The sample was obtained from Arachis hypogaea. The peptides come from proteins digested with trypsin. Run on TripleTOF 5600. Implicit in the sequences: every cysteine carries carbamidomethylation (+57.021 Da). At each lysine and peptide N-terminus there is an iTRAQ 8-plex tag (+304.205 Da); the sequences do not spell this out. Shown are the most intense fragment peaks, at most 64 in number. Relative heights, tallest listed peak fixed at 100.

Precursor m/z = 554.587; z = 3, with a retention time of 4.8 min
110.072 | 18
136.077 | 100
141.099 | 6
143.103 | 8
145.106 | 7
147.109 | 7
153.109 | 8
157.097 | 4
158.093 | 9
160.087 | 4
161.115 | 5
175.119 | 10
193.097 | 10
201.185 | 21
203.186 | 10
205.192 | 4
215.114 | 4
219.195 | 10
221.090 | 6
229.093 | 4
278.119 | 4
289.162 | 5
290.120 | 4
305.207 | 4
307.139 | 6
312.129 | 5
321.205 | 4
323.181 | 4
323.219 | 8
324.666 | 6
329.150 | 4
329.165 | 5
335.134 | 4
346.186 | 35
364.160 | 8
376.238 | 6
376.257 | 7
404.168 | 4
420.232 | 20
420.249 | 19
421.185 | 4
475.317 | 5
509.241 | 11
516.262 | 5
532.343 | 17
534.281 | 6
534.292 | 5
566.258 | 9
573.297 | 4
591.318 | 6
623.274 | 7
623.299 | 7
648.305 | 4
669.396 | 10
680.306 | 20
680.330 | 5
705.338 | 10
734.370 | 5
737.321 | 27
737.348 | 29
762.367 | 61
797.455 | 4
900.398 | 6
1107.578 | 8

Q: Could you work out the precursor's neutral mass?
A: Result 1660.739 Da; calc: (m/z − 1.00728) × 3.

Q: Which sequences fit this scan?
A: N[Deamidated]GGGGGGYGGGGYGGGR, probability 0.99

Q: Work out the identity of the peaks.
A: y(1) 175.12, y(3) 289.16, y(4) 346.19, y(5) 509.24, y(6) 566.26, y(7) 623.30, y(8) 680.31, y(9) 737.32, y(10) 900.40, b(1) 420.23, b(3) 534.28, b(6) 705.34, b(7) 762.37, y(1)-NH3 158.09, y(2)-NH3 215.11, b(3)-H2O 516.26, b(4)-H2O 573.30, a(7) 734.37, int. GY-CO 193.10, int. GY 221.09, int. GGGG 229.09, int. GGGY 335.13, immonium Y 136.08

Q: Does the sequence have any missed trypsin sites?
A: None were missed.